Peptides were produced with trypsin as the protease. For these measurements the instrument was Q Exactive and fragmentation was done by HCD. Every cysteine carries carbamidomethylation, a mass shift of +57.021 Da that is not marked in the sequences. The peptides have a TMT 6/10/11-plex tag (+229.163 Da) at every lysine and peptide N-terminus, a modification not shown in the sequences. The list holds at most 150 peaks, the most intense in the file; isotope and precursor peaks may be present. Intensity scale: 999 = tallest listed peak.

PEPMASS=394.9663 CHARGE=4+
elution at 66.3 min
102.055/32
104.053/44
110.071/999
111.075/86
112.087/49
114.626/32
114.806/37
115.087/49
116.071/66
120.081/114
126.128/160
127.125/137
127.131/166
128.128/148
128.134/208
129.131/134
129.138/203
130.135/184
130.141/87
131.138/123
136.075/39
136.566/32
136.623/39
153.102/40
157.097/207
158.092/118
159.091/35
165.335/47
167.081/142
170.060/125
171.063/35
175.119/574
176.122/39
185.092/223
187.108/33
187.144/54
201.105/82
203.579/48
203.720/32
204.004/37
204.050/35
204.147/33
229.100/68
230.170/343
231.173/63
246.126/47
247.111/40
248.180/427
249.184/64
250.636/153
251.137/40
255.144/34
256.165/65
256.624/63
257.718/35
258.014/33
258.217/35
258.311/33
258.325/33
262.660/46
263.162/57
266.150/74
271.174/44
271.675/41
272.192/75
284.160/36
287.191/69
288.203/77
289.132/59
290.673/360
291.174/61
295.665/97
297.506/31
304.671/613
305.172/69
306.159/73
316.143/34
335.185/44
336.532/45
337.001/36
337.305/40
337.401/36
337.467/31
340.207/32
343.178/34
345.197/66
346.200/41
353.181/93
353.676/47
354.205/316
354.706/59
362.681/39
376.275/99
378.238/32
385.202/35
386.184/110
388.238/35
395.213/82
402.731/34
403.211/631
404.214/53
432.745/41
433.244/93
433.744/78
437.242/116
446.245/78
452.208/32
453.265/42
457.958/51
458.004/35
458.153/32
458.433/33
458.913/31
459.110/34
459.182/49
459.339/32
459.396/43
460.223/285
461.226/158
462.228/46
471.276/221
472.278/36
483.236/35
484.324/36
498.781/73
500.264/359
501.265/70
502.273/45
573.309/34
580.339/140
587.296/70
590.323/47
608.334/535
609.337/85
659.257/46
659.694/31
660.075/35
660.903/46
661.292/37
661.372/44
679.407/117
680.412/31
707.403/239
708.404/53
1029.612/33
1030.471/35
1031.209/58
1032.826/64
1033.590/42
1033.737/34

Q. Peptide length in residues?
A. It contains 13 residues.

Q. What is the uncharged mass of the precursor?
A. 1575.836 Da, where the mass equals 4 times (m/z − 1.00728).

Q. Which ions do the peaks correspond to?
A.
y1+ +R: 175.119
y2+ +M: 306.159
y3+ +P: 403.211
y4+ +P: 500.264
y4++: 250.636
y5+ +S: 587.296
b1+ +G: 287.191
b3+ +PS: 471.276
b4+ +H: 608.334
b4++: 304.671
b5+ +V: 707.403
b5++: 354.205
b6++ +P: 402.731
b7++ +S: 446.245
y1-NH3+: 158.092
y2-NH3+: 289.132
y3-H2O+: 385.202
y3-NH3+: 386.184
y4-NH3+: 483.236
b3-H2O+: 453.265
b4-H2O+: 590.323
b4-H2O++: 295.665
b5-H2O++: 345.197
b7-H2O++: 437.242
a4+: 580.339
a5+: 679.407
int. PS-CO: 157.097
int. PS-H2O: 167.081
int. PS: 185.092
int. SV: 187.108
int. PM-CO: 201.105
int. PM: 229.100
int. VPS-H2O: 266.150
int. VPS: 284.160
imm M: 104.053
imm H: 110.071
imm R-NH3: 112.087
intact tag: 230.170
reporter: 126.128
reporter: 127.125
reporter: 127.131
reporter: 128.128
reporter: 128.134
reporter: 129.131
reporter: 129.138
reporter: 130.135
reporter: 130.141
reporter: 131.138
imm H isotope: 111.075
y1+ isotope: 176.122
intact tag isotope: 231.173
y4++ isotope: 251.137
b4++ isotope: 305.172
b5++ isotope: 354.706
y3+ isotope: 404.214
b3+ isotope: 472.278
y4+ isotope: 501.265
y4+ 2nd isotope: 502.273
b4+ isotope: 609.337
a5+ isotope: 680.412
b5+ isotope: 708.404

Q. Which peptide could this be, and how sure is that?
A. GPSHVPSVSPPMR
Certainty: confident

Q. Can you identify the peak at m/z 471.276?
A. The signal at m/z 471.276 is annotated b3+: the first 3 residues (GPS), charge 1+.

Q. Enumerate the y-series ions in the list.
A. y1, y2, y3, y4 and y5.

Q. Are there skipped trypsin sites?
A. No missed cleavages.